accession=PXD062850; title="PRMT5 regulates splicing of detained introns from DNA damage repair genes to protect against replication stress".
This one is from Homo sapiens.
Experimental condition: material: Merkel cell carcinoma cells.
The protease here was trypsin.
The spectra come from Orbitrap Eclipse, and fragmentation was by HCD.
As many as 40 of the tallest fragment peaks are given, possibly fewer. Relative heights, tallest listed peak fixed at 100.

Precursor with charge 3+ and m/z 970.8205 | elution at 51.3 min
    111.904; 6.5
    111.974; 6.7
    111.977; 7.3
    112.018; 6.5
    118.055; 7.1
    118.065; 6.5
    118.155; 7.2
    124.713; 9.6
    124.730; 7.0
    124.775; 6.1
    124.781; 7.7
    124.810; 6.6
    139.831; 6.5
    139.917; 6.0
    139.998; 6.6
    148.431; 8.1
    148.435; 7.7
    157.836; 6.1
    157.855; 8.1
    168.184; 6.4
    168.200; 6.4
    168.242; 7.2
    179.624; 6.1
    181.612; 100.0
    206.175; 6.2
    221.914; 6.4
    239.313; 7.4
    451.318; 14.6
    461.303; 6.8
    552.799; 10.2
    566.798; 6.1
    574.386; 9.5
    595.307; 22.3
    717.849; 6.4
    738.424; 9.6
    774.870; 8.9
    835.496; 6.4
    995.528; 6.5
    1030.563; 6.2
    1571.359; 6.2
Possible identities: {"(+304.21)-VGIFNC(+57.02)HGMGGNQVFSYTADK(+304.21)": "firm"}
Monoisotopic mass: 2909.4450 Da; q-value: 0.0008; Species: Homo sapiens; Order taken from the database: V1-G2, F4-N5, M9-G11, Q13-Y17, T18-D20
Assignments:
    111.904; 6.5 = none
    111.974; 6.7 = none
    111.977; 7.3 = none
    112.018; 6.5 = none
    118.055; 7.1 = none
    118.065; 6.5 = none
    118.155; 7.2 = none
    124.713; 9.6 = none
    124.730; 7.0 = none
    124.775; 6.1 = none
    124.781; 7.7 = none
    124.810; 6.6 = none
    139.831; 6.5 = none
    139.917; 6.0 = none
    139.998; 6.6 = none
    148.431; 8.1 = none
    148.435; 7.7 = none
    157.836; 6.1 = none
    157.855; 8.1 = none
    168.184; 6.4 = none
    168.200; 6.4 = none
    168.242; 7.2 = none
    179.624; 6.1 = none
    181.612; 100.0 = none
    206.175; 6.2 = none
    221.914; 6.4 = none
    239.313; 7.4 = none
    451.318; 14.6 = y(1)
    461.303; 6.8 = b(2)
    552.799; 10.2 = none
    566.798; 6.1 = b(7)^2+
    574.386; 9.5 = b(3)
    595.307; 22.3 = b(8)^2+
    717.849; 6.4 = b(11)^2+
    738.424; 9.6 = y(4)
    774.870; 8.9 = b(12)^2+
    835.496; 6.4 = b(5)
    995.528; 6.5 = b(6)
    1030.563; 6.2 = none
    1571.359; 6.2 = none